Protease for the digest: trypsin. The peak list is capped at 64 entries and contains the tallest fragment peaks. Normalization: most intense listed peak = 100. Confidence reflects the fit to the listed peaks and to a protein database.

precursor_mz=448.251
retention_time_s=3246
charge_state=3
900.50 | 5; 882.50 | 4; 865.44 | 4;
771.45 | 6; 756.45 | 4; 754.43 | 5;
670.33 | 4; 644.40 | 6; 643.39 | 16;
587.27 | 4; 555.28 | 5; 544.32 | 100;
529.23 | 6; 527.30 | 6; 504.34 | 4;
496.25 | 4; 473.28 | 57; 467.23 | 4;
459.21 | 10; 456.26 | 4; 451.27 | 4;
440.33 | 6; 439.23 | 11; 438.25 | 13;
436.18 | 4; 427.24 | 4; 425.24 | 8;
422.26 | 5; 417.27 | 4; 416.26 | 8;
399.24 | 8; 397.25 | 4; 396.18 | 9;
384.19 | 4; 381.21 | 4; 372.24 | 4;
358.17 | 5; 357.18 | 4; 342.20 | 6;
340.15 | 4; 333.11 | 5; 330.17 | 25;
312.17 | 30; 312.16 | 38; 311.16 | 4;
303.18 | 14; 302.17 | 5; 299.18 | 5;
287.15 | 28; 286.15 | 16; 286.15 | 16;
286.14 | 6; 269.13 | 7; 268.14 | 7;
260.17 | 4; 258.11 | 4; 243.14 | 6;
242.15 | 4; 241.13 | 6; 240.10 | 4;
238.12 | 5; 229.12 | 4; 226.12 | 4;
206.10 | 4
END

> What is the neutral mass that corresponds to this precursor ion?
1341.731 Da. Working: subtract the proton mass 1.00728 from the m/z, then multiply by 3.

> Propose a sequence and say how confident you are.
{"IDTLEQVAGIQR": "99%"}

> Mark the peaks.
242.15: internal-IQ | 286.15: y(2)-NH3 | 302.17: a(3) | 303.18: y(2) | 312.16: b(3)-H2O | 330.17: b(3) | 357.18: internal-EQV | 416.26: y(3) | 425.24: b(4)-H2O | 459.21: internal-DTLE | 473.28: y(4) | 527.30: y(5)-NH3 | 544.32: y(5) | 643.39: y(6) | 754.43: y(7)-NH3 | 771.45: y(7) | 900.50: y(8)

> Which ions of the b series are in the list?
b3.

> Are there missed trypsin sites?
No missed cleavages.

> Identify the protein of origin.
NAD-dependent protein deacetylase sirtuin-1 (SIRT1, Q96EB6), residues 347 to 358.